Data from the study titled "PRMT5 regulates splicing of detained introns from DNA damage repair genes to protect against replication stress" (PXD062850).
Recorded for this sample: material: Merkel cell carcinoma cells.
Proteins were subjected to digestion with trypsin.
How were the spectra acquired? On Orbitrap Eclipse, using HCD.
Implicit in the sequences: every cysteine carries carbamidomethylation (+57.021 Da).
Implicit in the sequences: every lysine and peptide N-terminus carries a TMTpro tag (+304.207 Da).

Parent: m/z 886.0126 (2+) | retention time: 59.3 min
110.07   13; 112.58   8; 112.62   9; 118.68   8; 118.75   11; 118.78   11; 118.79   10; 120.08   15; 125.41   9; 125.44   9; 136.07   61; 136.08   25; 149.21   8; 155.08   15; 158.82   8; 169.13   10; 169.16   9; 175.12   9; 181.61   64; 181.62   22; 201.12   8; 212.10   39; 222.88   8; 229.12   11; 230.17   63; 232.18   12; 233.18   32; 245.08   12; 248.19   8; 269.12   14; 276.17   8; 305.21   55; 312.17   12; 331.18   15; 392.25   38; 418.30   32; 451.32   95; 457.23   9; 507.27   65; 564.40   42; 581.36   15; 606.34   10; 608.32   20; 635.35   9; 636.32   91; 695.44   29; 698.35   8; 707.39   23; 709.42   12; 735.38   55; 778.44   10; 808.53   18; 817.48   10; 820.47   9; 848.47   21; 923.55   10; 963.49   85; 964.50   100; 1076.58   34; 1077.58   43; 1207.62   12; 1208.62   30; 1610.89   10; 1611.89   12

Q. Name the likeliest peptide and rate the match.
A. SDEVIDLMIK (0.99)

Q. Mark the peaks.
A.
m/z 305.21: intact tag
m/z 392.25: b1
m/z 451.32: y1
m/z 457.23: int. DEVI
m/z 507.27: b2
m/z 564.40: y2
m/z 608.32: a3
m/z 636.32: b3
m/z 695.44: y3
m/z 707.39: a4
m/z 735.38: b4
m/z 808.53: y4
m/z 820.47: a5
m/z 848.47: b5
m/z 923.55: y5
m/z 963.49: b6
m/z 964.50: b6 13C
m/z 1076.58: b7
m/z 1077.58: b7 13C
m/z 1207.62: b8